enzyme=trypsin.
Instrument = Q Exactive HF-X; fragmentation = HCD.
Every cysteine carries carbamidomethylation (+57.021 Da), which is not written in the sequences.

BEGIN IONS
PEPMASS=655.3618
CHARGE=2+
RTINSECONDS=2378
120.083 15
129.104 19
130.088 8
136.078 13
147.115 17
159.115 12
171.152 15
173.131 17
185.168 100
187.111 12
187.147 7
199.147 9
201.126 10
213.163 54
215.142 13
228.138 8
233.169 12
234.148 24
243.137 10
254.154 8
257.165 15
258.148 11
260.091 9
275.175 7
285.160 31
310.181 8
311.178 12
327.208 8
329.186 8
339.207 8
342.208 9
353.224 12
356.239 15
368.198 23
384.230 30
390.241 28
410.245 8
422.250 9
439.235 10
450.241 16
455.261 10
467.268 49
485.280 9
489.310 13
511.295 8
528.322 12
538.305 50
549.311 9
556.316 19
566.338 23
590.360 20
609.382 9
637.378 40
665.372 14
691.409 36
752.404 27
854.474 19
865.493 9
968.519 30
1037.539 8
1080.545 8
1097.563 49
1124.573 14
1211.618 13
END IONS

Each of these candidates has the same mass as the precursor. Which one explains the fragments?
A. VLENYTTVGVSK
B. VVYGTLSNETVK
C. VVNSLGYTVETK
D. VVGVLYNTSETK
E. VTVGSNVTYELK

Answer: A (VLENYTTVGVSK). The matched b and y ions number 11 for A, 2 for B, 2 for C, 2 for D and 2 for E.

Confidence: 99%
Fragment ions: y1-H2O+ 129.10, y1-NH3+ 130.09, Imm-Y 136.08, y1+ 147.12, a2+ 185.17, b2+ 213.16, y2+ 234.15, internal-TVG 258.15, b3+ 342.21, y4+ 390.24, y5+ 489.31, y6+ 590.36, y7+ 691.41, y8+ 854.47, y9+ 968.52, y10-NH3+ 1080.55, y10+ 1097.56